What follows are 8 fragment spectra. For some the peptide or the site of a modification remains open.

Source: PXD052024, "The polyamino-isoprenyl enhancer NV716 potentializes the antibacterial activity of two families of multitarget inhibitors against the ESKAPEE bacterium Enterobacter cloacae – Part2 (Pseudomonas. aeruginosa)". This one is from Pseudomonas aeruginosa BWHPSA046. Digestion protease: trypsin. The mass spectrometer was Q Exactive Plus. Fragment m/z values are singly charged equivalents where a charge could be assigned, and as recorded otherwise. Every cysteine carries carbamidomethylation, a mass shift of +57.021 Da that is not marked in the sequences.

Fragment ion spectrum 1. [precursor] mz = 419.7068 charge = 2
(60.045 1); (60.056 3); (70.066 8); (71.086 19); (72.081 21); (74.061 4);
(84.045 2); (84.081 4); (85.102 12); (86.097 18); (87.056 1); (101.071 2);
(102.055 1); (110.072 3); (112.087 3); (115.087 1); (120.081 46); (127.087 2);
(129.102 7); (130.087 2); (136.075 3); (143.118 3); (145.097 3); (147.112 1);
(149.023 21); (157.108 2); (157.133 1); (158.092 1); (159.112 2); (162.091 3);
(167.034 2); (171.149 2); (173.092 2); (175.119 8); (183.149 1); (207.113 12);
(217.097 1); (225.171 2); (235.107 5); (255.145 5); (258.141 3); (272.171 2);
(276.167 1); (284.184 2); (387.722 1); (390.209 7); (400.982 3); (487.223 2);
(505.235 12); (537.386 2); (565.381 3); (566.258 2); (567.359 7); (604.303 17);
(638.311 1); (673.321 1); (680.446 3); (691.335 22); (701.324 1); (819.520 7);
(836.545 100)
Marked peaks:
mz,ion
175.119,y_1+ +R
276.167,y_2+ +T
390.209,y_3+ +N
505.235,y_4+ +D
604.303,y_5+ +V
691.335,y_6+ +S
235.107,b_2+ +FS
157.108,y_1-H2O+
158.092,y_1-NH3+
487.223,y_4-H2O+
673.321,y_6-H2O+
217.097,b_2-H2O+
207.113,a_2+
60.045,immonium S
72.081,immonium V
74.061,immonium T
87.056,immonium N
112.087,immonium R-NH3
120.081,immonium F
Putative IDs:
1. FSVDNTR [98%]
Monoisotopic mass: 837.3981 Da
Bonds covered: 6 of 6
From protein: Tol-Pal system protein TolB (tolB, P50601)
Precursor neutral mass: 837.399 Da
Stretches of unproven order: none

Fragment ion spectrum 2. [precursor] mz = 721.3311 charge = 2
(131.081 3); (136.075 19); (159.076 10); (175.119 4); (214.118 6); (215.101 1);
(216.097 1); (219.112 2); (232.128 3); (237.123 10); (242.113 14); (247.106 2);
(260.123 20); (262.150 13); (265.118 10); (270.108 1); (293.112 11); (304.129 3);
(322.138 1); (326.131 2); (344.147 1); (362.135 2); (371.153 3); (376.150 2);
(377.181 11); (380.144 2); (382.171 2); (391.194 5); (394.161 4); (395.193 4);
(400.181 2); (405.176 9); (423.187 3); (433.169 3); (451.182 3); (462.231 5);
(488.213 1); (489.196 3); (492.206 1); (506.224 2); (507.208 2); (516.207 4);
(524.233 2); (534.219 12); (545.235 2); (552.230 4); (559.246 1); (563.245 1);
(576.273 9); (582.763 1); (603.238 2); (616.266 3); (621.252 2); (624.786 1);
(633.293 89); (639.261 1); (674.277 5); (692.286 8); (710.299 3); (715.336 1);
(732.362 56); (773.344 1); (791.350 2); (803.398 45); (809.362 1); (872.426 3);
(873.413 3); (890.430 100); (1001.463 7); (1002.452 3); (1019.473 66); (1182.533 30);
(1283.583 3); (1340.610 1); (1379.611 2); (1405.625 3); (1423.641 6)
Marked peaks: nothing assigned
Putative IDs: none found
Precursor neutral mass: 1440.648 Da

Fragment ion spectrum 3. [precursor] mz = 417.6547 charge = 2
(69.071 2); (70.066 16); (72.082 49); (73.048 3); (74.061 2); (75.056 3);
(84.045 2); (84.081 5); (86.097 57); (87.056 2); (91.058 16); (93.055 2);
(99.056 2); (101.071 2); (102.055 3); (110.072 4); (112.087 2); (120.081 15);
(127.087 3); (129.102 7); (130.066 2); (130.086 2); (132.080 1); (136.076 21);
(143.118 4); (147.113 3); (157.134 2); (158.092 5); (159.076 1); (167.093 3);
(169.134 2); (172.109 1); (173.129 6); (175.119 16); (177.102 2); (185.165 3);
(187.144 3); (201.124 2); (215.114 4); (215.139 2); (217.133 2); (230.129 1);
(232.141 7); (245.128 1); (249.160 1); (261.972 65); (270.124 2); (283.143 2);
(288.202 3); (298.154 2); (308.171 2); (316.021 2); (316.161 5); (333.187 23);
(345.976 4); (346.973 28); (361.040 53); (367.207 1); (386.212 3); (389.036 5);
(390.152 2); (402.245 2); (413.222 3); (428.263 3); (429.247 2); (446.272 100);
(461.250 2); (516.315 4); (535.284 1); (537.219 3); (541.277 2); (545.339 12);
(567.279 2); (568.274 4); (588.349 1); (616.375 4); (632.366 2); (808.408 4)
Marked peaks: nothing assigned
Putative IDs: no reliable match
Precursor neutral mass: 833.295 Da

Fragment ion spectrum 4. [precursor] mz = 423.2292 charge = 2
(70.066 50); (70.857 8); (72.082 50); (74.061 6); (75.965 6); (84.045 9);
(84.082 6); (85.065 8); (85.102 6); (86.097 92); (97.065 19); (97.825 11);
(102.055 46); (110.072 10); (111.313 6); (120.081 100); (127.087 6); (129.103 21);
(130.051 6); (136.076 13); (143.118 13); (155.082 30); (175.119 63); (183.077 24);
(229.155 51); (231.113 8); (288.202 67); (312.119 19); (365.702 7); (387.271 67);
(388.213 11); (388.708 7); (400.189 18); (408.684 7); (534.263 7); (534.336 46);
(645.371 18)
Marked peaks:
mz,ion
175.119,y_1+ +R
288.202,y_2+ +L
387.271,y_3+ +V
534.336,y_4+ +F
183.077,b_2+ +[-17.0265]-QA
312.119,b_3+ +E
645.371,y_5-H2O+
84.045,a_1+
155.082,a_2+
72.082,immonium V
86.097,immonium L/I
102.055,immonium E
120.081,immonium F
Putative IDs:
1. [-17.0265]-QAEFVLR [75%]
Precursor neutral mass: 844.444 Da

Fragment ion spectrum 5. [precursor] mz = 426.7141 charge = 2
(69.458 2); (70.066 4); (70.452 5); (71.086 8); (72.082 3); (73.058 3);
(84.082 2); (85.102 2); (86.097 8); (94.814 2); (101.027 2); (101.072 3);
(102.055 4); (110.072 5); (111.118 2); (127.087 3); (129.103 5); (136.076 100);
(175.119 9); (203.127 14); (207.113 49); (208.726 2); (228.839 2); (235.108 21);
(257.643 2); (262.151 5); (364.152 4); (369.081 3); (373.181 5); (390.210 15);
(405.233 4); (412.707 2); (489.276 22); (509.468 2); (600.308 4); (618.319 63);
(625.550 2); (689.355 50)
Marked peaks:
mz,ion
175.119,y_1+ +R
262.151,y_2+ +S
390.210,y_3+ +Q
489.276,y_4+ +V
618.319,y_5+ +E
689.355,y_6+ +A
235.108,b_2+ +YA
364.152,b_3+ +E
373.181,y_3-NH3+
600.308,y_5-H2O+
207.113,a_2+
72.082,immonium V
101.072,immonium Q
102.055,immonium E
136.076,immonium Y
Putative IDs:
1. YAEVQSR [95%]
Monoisotopic mass: 851.4137 Da
Bonds covered: 6 of 6
Precursor neutral mass: 851.414 Da
Stretches of unproven order: none

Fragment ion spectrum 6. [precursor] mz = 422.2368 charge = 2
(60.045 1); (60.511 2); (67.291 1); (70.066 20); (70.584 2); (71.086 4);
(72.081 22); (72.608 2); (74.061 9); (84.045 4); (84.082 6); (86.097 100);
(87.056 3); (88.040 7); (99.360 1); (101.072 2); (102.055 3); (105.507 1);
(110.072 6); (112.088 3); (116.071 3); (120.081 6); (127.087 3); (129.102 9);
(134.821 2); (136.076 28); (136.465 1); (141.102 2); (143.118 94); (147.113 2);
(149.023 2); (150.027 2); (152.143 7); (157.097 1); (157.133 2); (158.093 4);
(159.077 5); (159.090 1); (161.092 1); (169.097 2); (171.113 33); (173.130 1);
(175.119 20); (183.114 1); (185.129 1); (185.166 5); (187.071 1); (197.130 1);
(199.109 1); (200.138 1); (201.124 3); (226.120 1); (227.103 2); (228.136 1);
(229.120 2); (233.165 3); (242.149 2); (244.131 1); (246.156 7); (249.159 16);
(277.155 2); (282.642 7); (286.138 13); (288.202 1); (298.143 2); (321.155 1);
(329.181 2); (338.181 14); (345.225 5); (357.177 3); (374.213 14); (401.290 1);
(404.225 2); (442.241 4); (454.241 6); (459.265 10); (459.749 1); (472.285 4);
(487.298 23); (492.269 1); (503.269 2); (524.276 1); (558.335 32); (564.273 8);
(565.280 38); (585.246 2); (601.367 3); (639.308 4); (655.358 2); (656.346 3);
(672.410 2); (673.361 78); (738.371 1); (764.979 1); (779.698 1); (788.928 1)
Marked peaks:
mz,ion
175.119,y_1+ +R
246.156,y_2+ +A
374.213,y_3+ +Q
487.298,y_4+ +L
558.335,y_5+ +A
673.361,y_6+ +D
171.113,b_2+ +GL
286.138,b_3+ +D
357.177,b_4+ +A
158.093,y_1-NH3+
655.358,y_6-H2O+
143.118,a_2+
329.181,a_4+
157.133,int(AL-CO)
159.077,int(DA-CO)
185.129,int(AL)
187.071,int(DA)
201.124,int(LD-CO)
229.120,int(LD)
242.149,int(LQ)
84.045,immonium Q-NH3
86.097,immonium L/I
88.040,immonium D
101.072,immonium Q
112.088,immonium R-NH3
Putative IDs:
1. GLDALQAR [85%]
Monoisotopic mass: 842.4610 Da
Bonds covered: 6 of 7
Precursor neutral mass: 842.459 Da
Stretches of unproven order: G1-L2

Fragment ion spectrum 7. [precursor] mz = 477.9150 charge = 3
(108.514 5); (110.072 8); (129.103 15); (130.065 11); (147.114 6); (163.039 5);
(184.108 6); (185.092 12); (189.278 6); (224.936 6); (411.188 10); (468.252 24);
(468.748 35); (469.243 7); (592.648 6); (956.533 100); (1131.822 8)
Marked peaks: nothing assigned
Putative IDs: unassigned
Precursor neutral mass: 1430.723 Da

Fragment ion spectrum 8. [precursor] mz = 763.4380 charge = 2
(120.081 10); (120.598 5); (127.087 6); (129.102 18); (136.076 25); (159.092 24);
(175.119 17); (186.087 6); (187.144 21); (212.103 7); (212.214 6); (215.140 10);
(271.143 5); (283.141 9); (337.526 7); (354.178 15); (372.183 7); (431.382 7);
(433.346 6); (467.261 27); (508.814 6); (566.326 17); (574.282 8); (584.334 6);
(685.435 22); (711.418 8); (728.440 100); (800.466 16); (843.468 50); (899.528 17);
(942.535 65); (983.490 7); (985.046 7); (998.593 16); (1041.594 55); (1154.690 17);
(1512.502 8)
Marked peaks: nothing assigned
Putative IDs: not identified
Precursor neutral mass: 1524.861 Da